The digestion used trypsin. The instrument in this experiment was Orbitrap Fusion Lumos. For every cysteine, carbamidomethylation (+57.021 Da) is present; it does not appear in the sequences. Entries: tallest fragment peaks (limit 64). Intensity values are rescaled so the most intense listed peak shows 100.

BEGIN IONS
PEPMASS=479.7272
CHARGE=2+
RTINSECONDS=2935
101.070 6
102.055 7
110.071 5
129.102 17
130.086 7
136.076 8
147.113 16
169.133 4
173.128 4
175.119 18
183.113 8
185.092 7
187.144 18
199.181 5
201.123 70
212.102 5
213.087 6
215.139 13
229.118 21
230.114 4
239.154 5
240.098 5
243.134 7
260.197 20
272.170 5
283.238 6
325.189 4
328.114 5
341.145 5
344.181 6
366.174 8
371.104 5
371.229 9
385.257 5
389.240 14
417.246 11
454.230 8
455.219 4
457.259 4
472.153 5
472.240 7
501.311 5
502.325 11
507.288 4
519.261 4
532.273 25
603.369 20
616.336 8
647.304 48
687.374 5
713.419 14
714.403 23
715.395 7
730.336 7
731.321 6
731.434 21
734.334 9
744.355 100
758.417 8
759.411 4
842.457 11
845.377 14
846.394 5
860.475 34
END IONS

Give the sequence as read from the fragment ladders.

The precursor m/z of 479.7272 at charge 2+ translates to a neutral mass of 957.440 Da.

The y series is read from the C-terminus and starts from water plus a proton (19.018):
y1 175.119: +156.101 = R
y2 272.170: +97.051 = P
y3 385.257: +113.087 = L/I
y ion 730.336: +345.079 = residues left unassigned
Delta (MH+ - last y): 228.11 = tentatively D + L/I, or E + V, or M + P, order unknown

Combined: [228.11 Da][345.079 Da]LPR. These steps give only the mass of each gap. L = Leu or Ile.

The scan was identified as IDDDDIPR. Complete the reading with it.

ID accounts for the 228.11 gap (calc. 228.111).
DDD accounts for the 345.079 gap (calc. 345.081).
Peptide mass: 957.440 Da (calculated).

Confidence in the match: 99%
Ion assignments:
a2 201.123
b2 229.118
y1 175.119
y6 730.336
y2 272.170
y3 385.257
Another precursor seems to contribute: VEQTLELK [z=2] - y1 147.113, y2 260.197, y3 389.240, y4 502.325, y5 603.369, y6 731.434, y7 860.475